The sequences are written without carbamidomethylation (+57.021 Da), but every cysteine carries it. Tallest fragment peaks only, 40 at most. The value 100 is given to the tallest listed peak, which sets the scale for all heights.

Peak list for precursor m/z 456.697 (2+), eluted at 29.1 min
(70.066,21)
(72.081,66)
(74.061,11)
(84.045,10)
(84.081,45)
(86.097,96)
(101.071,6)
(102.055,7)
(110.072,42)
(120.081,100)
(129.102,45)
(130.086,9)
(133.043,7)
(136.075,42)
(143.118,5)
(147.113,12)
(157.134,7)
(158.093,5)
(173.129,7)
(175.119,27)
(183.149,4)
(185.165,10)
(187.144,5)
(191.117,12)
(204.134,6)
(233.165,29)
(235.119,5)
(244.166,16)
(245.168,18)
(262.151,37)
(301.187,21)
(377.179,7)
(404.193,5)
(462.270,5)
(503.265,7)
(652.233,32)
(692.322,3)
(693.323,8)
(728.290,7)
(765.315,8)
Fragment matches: 86.097 -> imm. L/I; 120.081 -> imm. F; 133.043 -> imm. C(cam); 158.093 -> y1-NH3; 175.119 -> y1; 233.165 -> a2; 262.151 -> y2; 377.179 -> y3; 652.233 -> y5; 765.315 -> y6
Candidates: {"FLCDDSR": 0.99}
PTMs: only the fixed ones
Calculated monoisotopic mass: 911.3807 Da
Intensity explained: 43%
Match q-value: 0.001

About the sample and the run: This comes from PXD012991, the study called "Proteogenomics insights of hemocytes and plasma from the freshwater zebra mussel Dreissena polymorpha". Sample origin: Dreissena polymorpha. Protease for the digest: trypsin. Mass spectrometer: Q Exactive.